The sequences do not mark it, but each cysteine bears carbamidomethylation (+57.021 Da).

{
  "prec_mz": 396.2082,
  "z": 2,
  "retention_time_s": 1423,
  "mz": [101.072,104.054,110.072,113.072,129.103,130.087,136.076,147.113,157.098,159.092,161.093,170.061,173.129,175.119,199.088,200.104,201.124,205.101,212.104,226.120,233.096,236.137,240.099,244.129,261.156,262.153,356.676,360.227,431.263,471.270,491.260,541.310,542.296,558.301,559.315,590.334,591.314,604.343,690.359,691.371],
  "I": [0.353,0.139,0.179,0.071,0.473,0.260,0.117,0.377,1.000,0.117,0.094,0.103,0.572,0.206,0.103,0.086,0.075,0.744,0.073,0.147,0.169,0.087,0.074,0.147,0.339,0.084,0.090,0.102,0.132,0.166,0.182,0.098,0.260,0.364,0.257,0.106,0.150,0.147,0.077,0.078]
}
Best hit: TMQAVNK - almost certain, 99%
PTMs: none; Mass error: +1.4 ppm; Intensity explained: 46%; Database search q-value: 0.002; Observed mass: 790.402 Da; Order not fixed by the main ion series: none
Marked peaks:
205.101: a2
129.103: y1-18
147.113: y1
101.072: imm. Q
261.156: y2
542.296: y5-17
130.087: y1-17
559.315: y5
233.096: b2
244.129: y2-17
104.054: imm. M
431.263: y4
360.227: y3
690.359: y6

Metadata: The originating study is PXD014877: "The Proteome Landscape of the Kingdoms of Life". Recorded for this sample: organism: Gallus gallus; fraction: high-pH fraction 7. Peptides were produced with trypsin as the protease. Fragmentation: HCD; instrument: Q Exactive.